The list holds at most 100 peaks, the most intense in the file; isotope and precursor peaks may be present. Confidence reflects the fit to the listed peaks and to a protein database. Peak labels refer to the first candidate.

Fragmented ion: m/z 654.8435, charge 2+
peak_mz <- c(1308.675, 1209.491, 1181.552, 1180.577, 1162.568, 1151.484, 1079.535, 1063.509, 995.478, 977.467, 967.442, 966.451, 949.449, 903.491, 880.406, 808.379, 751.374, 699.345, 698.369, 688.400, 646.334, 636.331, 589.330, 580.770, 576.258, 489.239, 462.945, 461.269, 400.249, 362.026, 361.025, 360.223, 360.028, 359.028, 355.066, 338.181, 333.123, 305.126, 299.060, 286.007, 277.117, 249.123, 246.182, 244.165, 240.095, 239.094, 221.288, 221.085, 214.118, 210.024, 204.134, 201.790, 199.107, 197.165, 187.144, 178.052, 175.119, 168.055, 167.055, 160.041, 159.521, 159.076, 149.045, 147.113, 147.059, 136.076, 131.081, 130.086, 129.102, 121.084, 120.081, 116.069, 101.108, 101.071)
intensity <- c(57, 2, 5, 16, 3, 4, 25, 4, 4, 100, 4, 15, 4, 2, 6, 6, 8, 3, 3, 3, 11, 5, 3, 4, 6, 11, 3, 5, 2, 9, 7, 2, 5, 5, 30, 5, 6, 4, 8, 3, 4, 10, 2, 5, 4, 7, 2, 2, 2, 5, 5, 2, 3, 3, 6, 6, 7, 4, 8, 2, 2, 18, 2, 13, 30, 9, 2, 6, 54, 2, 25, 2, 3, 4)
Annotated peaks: 101.108 (a1), 120.081 (F immonium), 121.084 (F immonium+i), 129.102 (y1-H2O), 130.086 (y1-NH3), 147.113 (y1), 246.182 (y2), 360.223 (y3), 400.249 (b4), 636.331 (y5), 646.334 (parent-NH3(2+)), 751.374 (y6), 808.379 (y7), 949.449 (b9), 966.451 (y9), 1063.509 (b10), 1079.535 (y10), 1162.568 (b11), 1180.577 (y11), 1308.675 (parent)
Peptide call: KTLGTGDFENVK
Conf.: confident
Modifications: none | Molecular formula: C57H93N15O20 | Calculated monoisotopic mass: 1307.6721 Da | Intensity explained: 39% | Bond coverage: 10 of 11 | Organism: Flavobacterium johnsoniae | Precursor neutral mass: 1307.672 Da | Specificity: one end was not made by the enzyme | Residues the ladder does not order: F8-E9

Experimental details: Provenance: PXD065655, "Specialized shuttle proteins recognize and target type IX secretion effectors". Taxonomy: Flavobacterium johnsoniae. Sample details: strain: CJ1827 (streptomycin-resistant derivative of ATCC 17061); material: cell lysate; medium: Casitone Yeast Extract (CYE); extract: anti-GFP co-immunoprecipitation after DSSO cross-linking. The sample was digested using trypsin. MS/MS acquired on Q Exactive Plus. Peaks come from MaxQuant's processed lists, in which most multiply charged fragments are given as 1+.